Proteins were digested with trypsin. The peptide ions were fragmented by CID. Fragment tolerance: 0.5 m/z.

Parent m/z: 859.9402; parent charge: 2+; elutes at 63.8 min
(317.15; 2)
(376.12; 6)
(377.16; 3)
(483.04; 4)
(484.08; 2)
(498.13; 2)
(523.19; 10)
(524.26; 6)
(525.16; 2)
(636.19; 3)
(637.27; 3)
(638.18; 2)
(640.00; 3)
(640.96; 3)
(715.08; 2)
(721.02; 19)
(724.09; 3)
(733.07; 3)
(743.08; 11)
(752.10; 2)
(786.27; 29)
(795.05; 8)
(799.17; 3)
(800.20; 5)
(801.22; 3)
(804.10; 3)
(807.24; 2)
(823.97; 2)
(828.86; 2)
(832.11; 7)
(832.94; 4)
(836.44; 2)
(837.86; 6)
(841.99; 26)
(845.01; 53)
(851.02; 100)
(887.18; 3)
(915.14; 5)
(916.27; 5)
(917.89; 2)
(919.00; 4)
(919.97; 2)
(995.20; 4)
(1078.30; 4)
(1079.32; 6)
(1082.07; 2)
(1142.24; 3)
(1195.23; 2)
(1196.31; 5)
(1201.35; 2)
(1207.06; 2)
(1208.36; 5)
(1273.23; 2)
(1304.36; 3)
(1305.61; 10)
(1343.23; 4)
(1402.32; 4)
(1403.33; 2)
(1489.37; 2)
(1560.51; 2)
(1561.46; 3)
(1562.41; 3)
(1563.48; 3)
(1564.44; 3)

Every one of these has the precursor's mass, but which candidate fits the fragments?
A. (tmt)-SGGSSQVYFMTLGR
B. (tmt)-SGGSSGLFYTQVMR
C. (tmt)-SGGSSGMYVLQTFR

A, peptide (tmt)-SGGSSQVYFMTLGR. Matched b and y ion counts: 10 for A, 3 for B and 3 for C.

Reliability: very strong, 99%
Peaks accounted for: b1+ = 317.15; b6-H2O+ = 715.08; y6+ = 724.09; b6+ = 733.07; a7+ = 804.10; b7+ = 832.11; b7+ 13C = 832.94; precursor-H2O++ = 851.02; y7+ = 887.18; b8+ = 995.20; b9+ = 1142.24; b10+ = 1273.23; y13+ = 1402.32; y13+ 13C = 1403.33